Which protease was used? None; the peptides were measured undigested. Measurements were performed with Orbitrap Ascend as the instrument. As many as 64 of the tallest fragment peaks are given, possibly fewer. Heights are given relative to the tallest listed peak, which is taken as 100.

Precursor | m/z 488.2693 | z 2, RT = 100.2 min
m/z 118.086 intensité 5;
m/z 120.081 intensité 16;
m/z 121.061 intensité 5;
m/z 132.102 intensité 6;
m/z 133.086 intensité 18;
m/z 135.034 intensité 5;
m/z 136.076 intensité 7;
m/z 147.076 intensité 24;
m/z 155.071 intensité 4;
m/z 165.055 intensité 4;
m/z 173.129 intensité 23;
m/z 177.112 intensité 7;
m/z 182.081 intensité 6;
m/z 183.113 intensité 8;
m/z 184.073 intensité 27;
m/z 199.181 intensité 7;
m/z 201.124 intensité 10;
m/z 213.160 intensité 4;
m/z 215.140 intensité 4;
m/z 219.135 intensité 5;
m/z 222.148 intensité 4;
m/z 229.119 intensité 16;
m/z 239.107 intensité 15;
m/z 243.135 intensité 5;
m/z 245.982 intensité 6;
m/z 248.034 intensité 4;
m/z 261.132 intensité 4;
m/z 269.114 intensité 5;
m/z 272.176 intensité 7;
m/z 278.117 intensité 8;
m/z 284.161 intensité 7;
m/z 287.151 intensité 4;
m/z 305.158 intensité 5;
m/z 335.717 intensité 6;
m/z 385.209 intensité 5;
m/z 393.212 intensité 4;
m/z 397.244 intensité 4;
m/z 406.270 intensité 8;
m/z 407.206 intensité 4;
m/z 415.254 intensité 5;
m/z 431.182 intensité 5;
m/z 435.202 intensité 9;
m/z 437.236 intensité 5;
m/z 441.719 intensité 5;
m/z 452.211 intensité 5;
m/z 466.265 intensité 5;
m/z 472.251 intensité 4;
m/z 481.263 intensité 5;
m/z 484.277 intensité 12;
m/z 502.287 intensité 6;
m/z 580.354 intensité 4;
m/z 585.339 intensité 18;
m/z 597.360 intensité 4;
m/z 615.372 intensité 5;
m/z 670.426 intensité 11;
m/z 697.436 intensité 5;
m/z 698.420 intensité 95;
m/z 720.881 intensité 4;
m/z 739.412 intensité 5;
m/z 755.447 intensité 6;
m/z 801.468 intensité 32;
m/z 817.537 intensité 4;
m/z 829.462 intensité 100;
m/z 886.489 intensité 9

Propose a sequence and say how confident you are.
SLRDLLMGA
Confidence: very high, 99%
Could also be: none

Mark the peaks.
829.462 is b7; 698.420 is b6; 801.468 is a7; 147.076 is y2; 173.129 is a2; 585.339 is b5; 229.119 is int. DL; 670.426 is a6; 201.124 is b2; 886.489 is b8; 183.113 is b2-H2O; 278.117 is y3; 472.251 is b4

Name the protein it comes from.
Nonsense-mediated mRNA decay factor SMG8 (SMG8, Q8ND04), residues 6 to 14.

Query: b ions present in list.
b2, b4, b5, b6, b7 and b8.

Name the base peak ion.
m/z 829.462 is identified as b7, representing the first 7 residues (SLRDLLM), charge 1+.

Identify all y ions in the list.
y2 and y3.